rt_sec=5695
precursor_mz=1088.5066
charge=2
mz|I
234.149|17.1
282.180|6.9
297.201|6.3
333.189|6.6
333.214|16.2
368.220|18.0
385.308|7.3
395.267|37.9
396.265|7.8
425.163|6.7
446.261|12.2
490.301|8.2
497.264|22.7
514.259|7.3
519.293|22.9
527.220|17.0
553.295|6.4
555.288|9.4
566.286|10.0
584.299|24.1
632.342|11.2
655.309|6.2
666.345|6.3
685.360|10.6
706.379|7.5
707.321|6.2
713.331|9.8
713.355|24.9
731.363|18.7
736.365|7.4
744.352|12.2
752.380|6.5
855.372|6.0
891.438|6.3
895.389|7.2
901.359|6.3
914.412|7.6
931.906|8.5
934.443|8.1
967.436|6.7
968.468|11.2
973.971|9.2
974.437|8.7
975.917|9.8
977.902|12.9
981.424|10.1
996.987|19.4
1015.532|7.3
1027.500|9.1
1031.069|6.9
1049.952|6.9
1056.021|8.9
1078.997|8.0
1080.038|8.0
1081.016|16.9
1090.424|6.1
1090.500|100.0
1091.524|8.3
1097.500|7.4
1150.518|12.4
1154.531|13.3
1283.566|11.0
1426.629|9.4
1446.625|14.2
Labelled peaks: y3 +VSK (333.214) | y4 +W (519.293) | y7 +NDW (934.443) | y9 +SE (1150.518) | y11 +FE (1426.629) | y14^2 +VC[Propionamide]Y (931.906) | b4-18 (395.267)
Shortlist:
#1 LISVC[Propionamide]YFESENDWWVSK (0.90)
Chemical formula: C101H142N22O30S
Calculated mass: 2174.9983 Da
Mass error: +0.2 ppm
Share of listed intensity explained: 15%
Protein match: Actin-related protein 2/3 complex subunit 1A (ARPC1A, Q92747)
Species: Homo sapiens
Measured neutral mass: 2174.999 Da

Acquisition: This sample is of Homo sapiens origin. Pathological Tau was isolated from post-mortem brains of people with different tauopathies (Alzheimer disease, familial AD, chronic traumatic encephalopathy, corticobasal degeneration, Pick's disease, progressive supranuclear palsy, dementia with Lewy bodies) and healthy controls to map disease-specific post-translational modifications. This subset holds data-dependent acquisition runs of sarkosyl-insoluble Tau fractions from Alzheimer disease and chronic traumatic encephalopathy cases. Experimental condition: material: cerebral cortex; clinical group: Alzheimer disease; extract: sarkosyl-insoluble fraction. Digestion enzyme: trypsin. Run on timsTOF Pro.